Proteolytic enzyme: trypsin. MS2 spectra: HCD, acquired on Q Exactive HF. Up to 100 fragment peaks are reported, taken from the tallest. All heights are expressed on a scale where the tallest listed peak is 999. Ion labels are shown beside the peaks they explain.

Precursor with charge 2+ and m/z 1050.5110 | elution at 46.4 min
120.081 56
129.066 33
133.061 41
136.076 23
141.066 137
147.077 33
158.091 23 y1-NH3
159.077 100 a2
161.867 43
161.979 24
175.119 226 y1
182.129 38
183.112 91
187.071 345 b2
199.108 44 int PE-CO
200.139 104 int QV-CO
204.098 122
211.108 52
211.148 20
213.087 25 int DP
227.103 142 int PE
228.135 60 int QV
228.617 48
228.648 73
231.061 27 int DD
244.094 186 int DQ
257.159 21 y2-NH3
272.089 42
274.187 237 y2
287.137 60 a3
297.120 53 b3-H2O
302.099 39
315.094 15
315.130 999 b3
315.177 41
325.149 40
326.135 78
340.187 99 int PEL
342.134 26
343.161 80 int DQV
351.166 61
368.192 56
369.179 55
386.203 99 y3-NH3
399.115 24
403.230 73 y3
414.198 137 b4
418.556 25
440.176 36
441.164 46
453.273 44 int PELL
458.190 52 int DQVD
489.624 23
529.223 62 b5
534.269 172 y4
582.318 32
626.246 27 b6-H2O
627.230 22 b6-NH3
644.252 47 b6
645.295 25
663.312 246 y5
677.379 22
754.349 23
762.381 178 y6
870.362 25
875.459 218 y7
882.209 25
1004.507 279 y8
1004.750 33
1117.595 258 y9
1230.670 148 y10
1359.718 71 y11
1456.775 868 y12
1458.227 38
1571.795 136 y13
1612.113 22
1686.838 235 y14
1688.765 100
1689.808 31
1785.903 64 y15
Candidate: ADQVDDPELLELVEMEVR
How sure: near certain
Mods: none | Elemental formula: C89H146N22O34S | Monoisotopic mass: 2099.0093 Da | Bonds covered: 16 of 17 | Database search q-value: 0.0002 | Precursor neutral mass: 2099.007 Da | Order taken from the database: A1-D2